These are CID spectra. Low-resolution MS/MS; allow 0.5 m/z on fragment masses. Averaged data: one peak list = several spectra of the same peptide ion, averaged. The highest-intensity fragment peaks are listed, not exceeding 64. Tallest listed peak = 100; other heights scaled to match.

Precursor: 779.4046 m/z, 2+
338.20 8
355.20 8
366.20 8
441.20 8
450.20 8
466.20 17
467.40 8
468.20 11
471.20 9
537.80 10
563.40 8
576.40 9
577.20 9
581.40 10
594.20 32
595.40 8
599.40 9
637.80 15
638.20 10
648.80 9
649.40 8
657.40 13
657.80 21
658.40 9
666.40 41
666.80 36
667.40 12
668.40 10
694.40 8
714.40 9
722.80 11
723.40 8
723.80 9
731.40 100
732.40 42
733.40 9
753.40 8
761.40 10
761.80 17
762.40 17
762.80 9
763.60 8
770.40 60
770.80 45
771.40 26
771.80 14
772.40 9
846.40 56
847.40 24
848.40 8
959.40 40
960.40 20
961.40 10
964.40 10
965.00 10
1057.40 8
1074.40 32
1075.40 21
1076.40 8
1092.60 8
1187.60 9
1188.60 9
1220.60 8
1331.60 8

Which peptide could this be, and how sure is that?
LLGSLDIDHQQYR
Probability: 0.99
Runners-up: none in contention

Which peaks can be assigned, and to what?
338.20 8 y(2)
355.20 8 none
366.20 8 none
441.20 8 none
450.20 8 none
466.20 17 y(3)
467.40 8 none
468.20 11 none
471.20 9 none
537.80 10 y(8)++ or b(10)-H2O++
563.40 8 none
576.40 9 none
577.20 9 y(4)-NH3
581.40 10 b(6)-H2O
594.20 32 y(4)
595.40 8 none
599.40 9 b(6)
637.80 15 y(10)++
638.20 10 none
648.80 9 none
649.40 8 none
657.40 13 none
657.80 21 none
658.40 9 none
666.40 41 y(11)++
666.80 36 none
667.40 12 none
668.40 10 none
694.40 8 b(7)-H2O
714.40 9 none
722.80 11 y(12)++
723.40 8 none
723.80 9 none
731.40 100 y(5)
732.40 42 y(5) iso1
733.40 9 none
753.40 8 none
761.40 10 none
761.80 17 none
762.40 17 none
762.80 9 none
763.60 8 none
770.40 60 parent-H2O++
770.80 45 none
771.40 26 none
771.80 14 none
772.40 9 none
846.40 56 y(6)
847.40 24 y(6) iso1
848.40 8 none
959.40 40 y(7)
960.40 20 y(7) iso1
961.40 10 none
964.40 10 b(9)
965.00 10 none
1057.40 8 y(8)-NH3
1074.40 32 y(8)
1075.40 21 y(8) iso1
1076.40 8 none
1092.60 8 b(10)
1187.60 9 y(9)
1188.60 9 y(9) iso1
1220.60 8 b(11)
1331.60 8 y(11)

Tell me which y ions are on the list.
y2, y3, y4, y5, y6, y7, y8, y9, y10, y11 and y12.

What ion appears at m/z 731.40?
m/z: 731.40 | Ion: y(5) | Description: the last 5 residues (HQQYR), charge 1+